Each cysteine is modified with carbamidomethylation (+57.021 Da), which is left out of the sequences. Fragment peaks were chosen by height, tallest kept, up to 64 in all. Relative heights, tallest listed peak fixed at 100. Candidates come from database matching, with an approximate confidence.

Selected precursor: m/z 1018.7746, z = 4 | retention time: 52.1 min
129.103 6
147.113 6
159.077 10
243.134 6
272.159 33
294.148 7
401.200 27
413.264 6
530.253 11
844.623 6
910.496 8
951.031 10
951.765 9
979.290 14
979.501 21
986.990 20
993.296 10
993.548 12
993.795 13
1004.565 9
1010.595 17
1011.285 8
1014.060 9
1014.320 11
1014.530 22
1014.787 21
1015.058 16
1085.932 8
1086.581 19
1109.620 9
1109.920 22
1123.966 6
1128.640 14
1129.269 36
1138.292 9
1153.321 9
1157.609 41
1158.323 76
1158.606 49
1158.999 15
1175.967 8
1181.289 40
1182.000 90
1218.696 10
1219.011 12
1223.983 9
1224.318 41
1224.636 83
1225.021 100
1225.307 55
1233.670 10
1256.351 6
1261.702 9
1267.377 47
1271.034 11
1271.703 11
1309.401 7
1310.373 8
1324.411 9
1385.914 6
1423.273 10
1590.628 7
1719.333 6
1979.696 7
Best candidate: TGIEEASGAFVYLRQPYYATRVNAADIENRVLELNK with an M+1 precursor
Match probability: 15%
Close rivals: TGIEEASGAFVYLRQPYYATRVNAADIENRVLELN[Deamidated]K 15%; TGIEEASGAFVYLRQPYYATRVNAADIEN[Deamidated]RVLELNK 10%; TGIEEASGAFVYLRQPYYATRVN[Deamidated]AADIENRVLELNK 10%
Measured neutral mass: 4071.069 Da (M+1 peak)
Peak identities for the leading candidate:
129.103 6 y1-18
147.113 6 y1
159.077 10 b2
243.134 6 none
272.159 33 b3
294.148 7 none
401.200 27 b4
413.264 6 none
530.253 11 b5
844.623 6 none
910.496 8 none
951.031 10 none
951.765 9 none
979.290 14 none
979.501 21 none
986.990 20 none
993.296 10 none
993.548 12 none
993.795 13 none
1004.565 9 y18-18^2
1010.595 17 none
1011.285 8 none
1014.060 9 none
1014.320 11 none
1014.530 22 none
1014.787 21 none
1015.058 16 none
1085.932 8 y27^3
1086.581 19 y19-17^2
1109.620 9 none
1109.920 22 none
1123.966 6 none
1128.640 14 none
1129.269 36 none
1138.292 9 none
1153.321 9 none
1157.609 41 y30^3
1158.323 76 none
1158.606 49 none
1158.999 15 none
1175.967 8 none
1181.289 40 y31^3
1182.000 90 none
1218.696 10 none
1219.011 12 none
1223.983 9 none
1224.318 41 y32^3
1224.636 83 none
1225.021 100 none
1225.307 55 none
1233.670 10 none
1256.351 6 none
1261.702 9 none
1267.377 47 none
1271.034 11 none
1271.703 11 none
1309.401 7 none
1310.373 8 none
1324.411 9 none
1385.914 6 none
1423.273 10 none
1590.628 7 none
1719.333 6 b31-18^2
1979.696 7 none

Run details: The sample was sourced from Homo sapiens. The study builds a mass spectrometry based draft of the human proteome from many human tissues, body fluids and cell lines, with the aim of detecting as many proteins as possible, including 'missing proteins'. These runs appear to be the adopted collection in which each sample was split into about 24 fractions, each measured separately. Proteins were proteolysed with trypsin. The experiment used HCD for fragmentation.